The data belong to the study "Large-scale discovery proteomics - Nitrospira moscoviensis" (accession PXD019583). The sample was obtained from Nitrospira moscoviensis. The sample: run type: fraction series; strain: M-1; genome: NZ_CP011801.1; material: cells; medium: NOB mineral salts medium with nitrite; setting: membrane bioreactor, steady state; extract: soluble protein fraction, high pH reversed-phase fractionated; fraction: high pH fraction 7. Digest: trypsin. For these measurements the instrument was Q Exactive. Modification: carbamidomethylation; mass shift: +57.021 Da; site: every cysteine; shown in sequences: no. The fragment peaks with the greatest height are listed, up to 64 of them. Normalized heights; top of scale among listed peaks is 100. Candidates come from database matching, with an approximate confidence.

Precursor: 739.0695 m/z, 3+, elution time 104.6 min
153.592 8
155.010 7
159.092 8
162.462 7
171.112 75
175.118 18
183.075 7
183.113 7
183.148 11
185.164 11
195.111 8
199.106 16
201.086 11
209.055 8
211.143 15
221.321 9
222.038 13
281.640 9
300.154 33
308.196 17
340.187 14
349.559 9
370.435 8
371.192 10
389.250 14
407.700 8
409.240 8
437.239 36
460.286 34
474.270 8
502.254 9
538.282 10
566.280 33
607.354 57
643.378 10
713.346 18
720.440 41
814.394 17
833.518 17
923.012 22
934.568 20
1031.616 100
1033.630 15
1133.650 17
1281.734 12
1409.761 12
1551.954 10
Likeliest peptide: AVEAPPLEEFTPTLLFALTR (99%)
Molecular formula: C104H163N23O30; Bond coverage: 11 of 19; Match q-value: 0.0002; Organism: Nitrospira moscoviensis; Observed mass: 2214.187 Da
Peak labels: 171.112 (b2); 175.118 (y1); 183.075 (internal-EA-H2O); 183.148 (internal-PL-CO); 195.111 (internal-PP); 199.106 (internal-TP); 201.086 (internal-EA); 211.143 (internal-PL); 300.154 (b3); 308.196 (internal-PPL); 340.187 (internal-PLE); 371.192 (b4); 389.250 (y3); 437.239 (internal-PPLE); 460.286 (y4); 566.280 (internal-PPLEE); 607.354 (y5); 643.378 (internal-PTLLFA); 713.346 (internal-PPLEEF); 720.440 (y6); 833.518 (y7); 923.012 (y16^2); 934.568 (y8); 1031.616 (y9)